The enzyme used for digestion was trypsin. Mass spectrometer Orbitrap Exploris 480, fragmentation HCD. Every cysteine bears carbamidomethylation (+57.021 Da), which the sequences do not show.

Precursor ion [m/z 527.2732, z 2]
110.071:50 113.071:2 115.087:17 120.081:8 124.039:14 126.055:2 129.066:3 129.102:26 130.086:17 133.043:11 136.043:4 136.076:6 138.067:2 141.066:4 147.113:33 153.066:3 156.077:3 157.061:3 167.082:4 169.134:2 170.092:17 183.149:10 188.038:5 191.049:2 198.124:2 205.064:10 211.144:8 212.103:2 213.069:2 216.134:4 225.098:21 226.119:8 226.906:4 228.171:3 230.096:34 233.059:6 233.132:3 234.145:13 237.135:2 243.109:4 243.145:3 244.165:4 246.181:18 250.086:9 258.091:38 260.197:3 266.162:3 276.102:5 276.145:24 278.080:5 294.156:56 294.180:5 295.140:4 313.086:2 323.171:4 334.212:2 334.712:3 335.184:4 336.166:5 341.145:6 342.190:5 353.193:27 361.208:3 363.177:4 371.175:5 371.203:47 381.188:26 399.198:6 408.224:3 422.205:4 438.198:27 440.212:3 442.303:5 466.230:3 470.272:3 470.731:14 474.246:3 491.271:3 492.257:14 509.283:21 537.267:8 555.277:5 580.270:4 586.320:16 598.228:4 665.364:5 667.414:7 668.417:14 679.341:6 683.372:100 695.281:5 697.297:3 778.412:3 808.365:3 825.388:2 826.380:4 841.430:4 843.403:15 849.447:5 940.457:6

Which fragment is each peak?
| m/z | ion |
|---|---|
| 147.113 | y1+ |
| 246.181 | y2+ |
| 361.208 | y3+ |
| 586.320 | y5+ |
| 683.372 | y6+ |
| 342.190 | y6++ |
| 843.403 | y7+ |
| 422.205 | y7++ |
| 940.457 | y8+ |
| 470.731 | y8++ |
| 211.144 | b2+ |
| 371.175 | b3+ |
| 808.365 | b7+ |
| 129.102 | y1-H2O+ |
| 130.086 | y1-NH3+ |
| 228.171 | y2-H2O+ |
| 665.364 | y6-H2O+ |
| 825.388 | y7-H2O+ |
| 826.380 | y7-NH3+ |
| 183.149 | a2+ |
| 323.171 | PPQ internal |
| 341.145 | PQD internal |
| 438.198 | PPQD internal |
| 440.212 | PQDV internal |
| 537.267 | PPQDV internal |
| 695.281 | PCPPQD internal |
| 133.043 | immonium C(cam) |

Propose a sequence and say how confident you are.
IPCPPQDVK
Conf.: 99%
Next best: none